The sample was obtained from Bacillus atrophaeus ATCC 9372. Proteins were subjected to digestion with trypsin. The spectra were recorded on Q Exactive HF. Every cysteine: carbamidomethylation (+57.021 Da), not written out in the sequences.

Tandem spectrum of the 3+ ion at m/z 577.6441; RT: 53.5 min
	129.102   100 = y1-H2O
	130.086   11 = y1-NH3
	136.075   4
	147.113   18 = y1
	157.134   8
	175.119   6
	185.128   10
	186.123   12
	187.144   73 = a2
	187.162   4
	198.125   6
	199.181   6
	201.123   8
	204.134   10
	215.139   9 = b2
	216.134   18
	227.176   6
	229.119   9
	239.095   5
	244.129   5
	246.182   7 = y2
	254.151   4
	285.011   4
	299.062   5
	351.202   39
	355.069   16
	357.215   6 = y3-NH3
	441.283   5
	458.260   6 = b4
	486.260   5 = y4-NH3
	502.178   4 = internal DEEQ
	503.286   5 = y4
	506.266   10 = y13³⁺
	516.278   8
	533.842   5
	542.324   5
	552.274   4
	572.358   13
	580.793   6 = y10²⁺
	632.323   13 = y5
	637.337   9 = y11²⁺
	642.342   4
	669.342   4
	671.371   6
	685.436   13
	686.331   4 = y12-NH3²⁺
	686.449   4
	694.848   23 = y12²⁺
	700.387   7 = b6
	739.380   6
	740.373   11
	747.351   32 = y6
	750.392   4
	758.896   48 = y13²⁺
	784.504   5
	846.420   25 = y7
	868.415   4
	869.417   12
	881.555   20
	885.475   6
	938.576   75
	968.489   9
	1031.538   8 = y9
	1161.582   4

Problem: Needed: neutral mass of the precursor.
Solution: 1729.910 Da, obtained as 3 × (m/z − 1.00728).

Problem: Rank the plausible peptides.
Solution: TLKDLEGKVDEEQVK (confidence 99%)